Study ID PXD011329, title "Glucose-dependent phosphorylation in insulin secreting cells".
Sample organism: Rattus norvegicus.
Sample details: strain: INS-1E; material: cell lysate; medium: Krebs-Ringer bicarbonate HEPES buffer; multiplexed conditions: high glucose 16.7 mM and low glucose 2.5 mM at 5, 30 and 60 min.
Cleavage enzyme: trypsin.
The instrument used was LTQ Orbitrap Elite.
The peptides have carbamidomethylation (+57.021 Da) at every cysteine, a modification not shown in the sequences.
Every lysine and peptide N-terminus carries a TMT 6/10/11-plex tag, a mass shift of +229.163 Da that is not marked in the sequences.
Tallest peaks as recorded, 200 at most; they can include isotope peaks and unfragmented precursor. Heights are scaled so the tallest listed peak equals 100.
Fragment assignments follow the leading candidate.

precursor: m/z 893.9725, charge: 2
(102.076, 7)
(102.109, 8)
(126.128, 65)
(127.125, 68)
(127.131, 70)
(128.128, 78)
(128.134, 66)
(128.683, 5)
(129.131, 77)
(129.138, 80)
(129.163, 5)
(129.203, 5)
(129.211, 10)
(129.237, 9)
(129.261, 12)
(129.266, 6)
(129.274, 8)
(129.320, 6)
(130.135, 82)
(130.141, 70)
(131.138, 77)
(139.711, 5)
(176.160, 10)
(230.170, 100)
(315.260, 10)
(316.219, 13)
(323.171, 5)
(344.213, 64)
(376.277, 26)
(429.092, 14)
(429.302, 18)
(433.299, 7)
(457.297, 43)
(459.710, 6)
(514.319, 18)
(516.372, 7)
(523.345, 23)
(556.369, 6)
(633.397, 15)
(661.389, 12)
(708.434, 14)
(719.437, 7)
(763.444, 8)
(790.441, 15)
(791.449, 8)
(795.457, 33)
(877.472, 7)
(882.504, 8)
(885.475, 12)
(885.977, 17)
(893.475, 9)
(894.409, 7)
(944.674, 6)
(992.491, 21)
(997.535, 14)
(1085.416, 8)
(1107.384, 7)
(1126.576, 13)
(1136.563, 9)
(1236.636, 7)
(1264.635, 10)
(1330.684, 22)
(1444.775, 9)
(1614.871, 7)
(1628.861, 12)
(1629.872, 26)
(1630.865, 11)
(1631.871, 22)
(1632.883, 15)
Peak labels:
376.28	y1
523.35	y2
708.43	y5
795.46	y6
997.54	y8
1126.58	y9
344.21	b1
457.30	b2
514.32	b3
661.39	b4
790.44	b5
877.47	b6
992.49	b7
1136.56	b9
633.40	y4-H2O
316.22	a1
429.30	a2
885.48	precursor-NH3 2+
230.17	tag ion
126.13	tag reporter
127.13	tag reporter
127.13	tag reporter
128.13	tag reporter
128.13	tag reporter
129.13	tag reporter
129.14	tag reporter
130.14	tag reporter
130.14	tag reporter
131.14	tag reporter
791.45	b5 isotope
885.98	precursor-NH3 2+ isotope
Likeliest peptide: NIGFESDSGGAFK [near certain]
Mods: only the fixed ones; Formula: C74[13C]8H125N17[15N]2O25; Theoretical neutral mass: 1785.9303 Da; Share of listed intensity explained: 78%; Bond coverage: 11 of 12; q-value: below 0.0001; Order not fixed by the main ion series: G10-A11